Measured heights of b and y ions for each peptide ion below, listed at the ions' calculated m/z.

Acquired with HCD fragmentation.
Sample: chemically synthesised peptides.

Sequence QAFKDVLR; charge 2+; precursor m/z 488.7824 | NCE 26
-----
175.12 310 (y1)
200.10 290 (b2)
288.20 110 (y2)
315.70 120 (y5²⁺)
347.17 140 (b3)
387.27 480 (y3)
389.23 320 (y6²⁺)
424.75 240 (y7²⁺)
502.30 769 (y4)
590.29 80 (b5)
630.39 440 (y5)
689.36 10 (b6)
777.46 999 (y6)
802.45 30 (b7)
848.50 130 (y7)
-----

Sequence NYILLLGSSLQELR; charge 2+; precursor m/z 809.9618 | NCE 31
-----
175.12 70 (y1)
278.11 320 (b2)
288.20 80 (y2)
391.20 579 (b3)
417.25 40 (y3)
504.28 260 (b4)
545.30 40 (y4)
617.37 100 (b5)
658.39 50 (y5)
730.45 20 (b6)
745.42 90 (y6)
832.45 160 (y7)
889.47 999 (y8)
1002.56 569 (y9)
1115.64 380 (y10)
1228.73 370 (y11)
1341.81 100 (y12)
-----

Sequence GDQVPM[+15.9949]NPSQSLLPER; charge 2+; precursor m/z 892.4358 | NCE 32
-----
173.06 178 (b2)
175.12 119 (y1)
301.11 928 (b3)
304.16 12 (y2)
400.18 131 (b4)
401.21 892 (y3)
513.78 36 (y9²⁺)
514.30 214 (y4)
627.38 59 (y5)
644.32 12 (y11²⁺)
692.85 797 (y12²⁺)
714.41 178 (y6)
742.38 59 (y13²⁺)
758.31 36 (b7)
842.47 59 (y7)
929.51 95 (y8)
1026.56 820 (y9)
1140.60 428 (y10)
1287.64 59 (y11)
1384.69 999 (y12)
1483.76 24 (y13)
-----

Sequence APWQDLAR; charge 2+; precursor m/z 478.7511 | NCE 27
-----
169.10 140 (b2)
175.12 30 (y1)
246.16 20 (y2)
355.18 40 (b3)
359.24 70 (y3)
394.71 100 (y6²⁺)
443.23 999 (y7²⁺)
474.27 150 (y4)
483.24 20 (b4)
598.26 10 (b5)
602.33 330 (y5)
788.40 500 (y6)
885.46 40 (y7)
-----

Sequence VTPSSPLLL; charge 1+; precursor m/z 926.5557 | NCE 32
-----
201.12 60 (b2)
245.19 230 (y2)
298.18 250 (b3)
358.27 40 (y3)
385.21 80 (b4)
455.32 999 (y4)
472.24 60 (b5)
542.35 150 (y5)
569.29 30 (b6)
682.38 80 (b7)
726.44 609 (y7)
795.46 90 (b8)
827.49 50 (y8)
-----